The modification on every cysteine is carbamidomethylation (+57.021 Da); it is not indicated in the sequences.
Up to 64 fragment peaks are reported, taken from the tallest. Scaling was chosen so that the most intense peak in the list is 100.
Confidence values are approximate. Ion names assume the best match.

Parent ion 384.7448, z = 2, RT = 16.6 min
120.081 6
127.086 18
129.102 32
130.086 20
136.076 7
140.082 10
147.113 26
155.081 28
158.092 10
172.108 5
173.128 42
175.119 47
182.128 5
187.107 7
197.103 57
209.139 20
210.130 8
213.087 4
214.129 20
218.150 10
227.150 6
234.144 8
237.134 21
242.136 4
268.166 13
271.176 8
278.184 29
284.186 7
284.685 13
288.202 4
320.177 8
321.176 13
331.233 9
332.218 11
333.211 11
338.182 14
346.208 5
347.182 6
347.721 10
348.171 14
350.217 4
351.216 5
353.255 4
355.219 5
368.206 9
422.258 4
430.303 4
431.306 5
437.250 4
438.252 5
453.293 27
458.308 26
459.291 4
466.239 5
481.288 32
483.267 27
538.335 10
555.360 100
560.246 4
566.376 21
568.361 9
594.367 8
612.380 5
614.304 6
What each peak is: y1-17 158.092, y1 175.119, b2-17 197.103, b2 214.129, PGI internal 268.166, y2-17 271.176, y5^2 278.184, y2 288.202, y6-17^2 347.721, b4 368.206, a5 453.293, y4 458.308, b5 481.288, y5-17 538.335, y5 555.360, a6 566.376, b6 594.367
Ranked matches: {"GRPGIIR": 0.98}
Mods: none
Formula: C33H61N13O8
Intensity explained: 46%
Cleavages seen: 5 of 6

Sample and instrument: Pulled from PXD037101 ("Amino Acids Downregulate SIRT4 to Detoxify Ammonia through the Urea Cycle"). Organism: Mus musculus. Sample details: material: liver; extract: carbamyl-lysine peptide immunoenrichment. Digestion: trypsin. MS instrument: Orbitrap Fusion Lumos | fragmentation: HCD.